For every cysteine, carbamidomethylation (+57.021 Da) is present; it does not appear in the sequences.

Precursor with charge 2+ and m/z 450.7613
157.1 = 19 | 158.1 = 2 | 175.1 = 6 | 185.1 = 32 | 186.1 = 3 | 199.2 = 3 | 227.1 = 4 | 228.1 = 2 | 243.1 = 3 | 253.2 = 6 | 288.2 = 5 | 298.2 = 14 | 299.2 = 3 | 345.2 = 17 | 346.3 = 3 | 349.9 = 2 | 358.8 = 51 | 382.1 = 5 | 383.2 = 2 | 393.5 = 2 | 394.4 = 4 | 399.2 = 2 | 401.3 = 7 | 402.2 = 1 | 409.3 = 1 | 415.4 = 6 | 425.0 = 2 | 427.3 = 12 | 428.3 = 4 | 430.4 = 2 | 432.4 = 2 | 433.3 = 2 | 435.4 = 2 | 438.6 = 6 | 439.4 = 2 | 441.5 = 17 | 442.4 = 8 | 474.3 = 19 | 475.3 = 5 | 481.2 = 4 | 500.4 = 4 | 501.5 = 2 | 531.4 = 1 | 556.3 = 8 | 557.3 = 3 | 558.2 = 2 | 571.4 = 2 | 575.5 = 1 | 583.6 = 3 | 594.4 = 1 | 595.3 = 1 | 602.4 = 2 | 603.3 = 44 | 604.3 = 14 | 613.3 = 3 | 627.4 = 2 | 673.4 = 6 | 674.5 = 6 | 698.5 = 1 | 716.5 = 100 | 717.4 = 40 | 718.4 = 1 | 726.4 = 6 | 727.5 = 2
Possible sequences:
#1 ALLEEGIR	0.99
Elemental formula: C39H69N11O13; Calculated mass: 899.5076 Da; Error: +0.5 ppm; Intensity explained: 77%; Source protein: PRP1 splicing factor N-terminal domain-containing protein (CHLRE_14g633650v5, A0A2K3CYX5); Organism: Chlamydomonas reinhardtii; Neutral mass: 899.508 Da; Residues the ladder does not order: A1-L2
Identified fragments: 175.1: y(1); 288.2: y(2); 345.2: y(3); 474.3: y(4); 603.3: y(5); 716.5: y(6); 358.8: y(6)(2+); 185.1: b(2); 298.2: b(3); 427.3: b(4); 556.3: b(5); 613.3: b(6); 726.4: b(7); 157.1: a(2) or y(1)-H2O; 441.5: p-H2O(2+); 428.3: b(4) iso1; 475.3: y(4) iso1; 557.3: b(5) iso1; 604.3: y(5) iso1; 717.4: y(6) iso1; 727.5: b(7) iso1

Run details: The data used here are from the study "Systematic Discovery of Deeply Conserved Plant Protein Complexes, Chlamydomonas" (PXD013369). Source organism: Chlamydomonas reinhardtii. The sample: run type: fraction series; strain: UTEX 2337 (cell wall-less); material: whole cells; extract: nuclear extract (CelLytic PN kit); method: size exclusion fractionation (BioSep-SEC-s4000), Orbitrap Fusion; fraction: 27. Proteins were subjected to digestion with trypsin. Expect fragment mass errors of up to 0.5 m/z.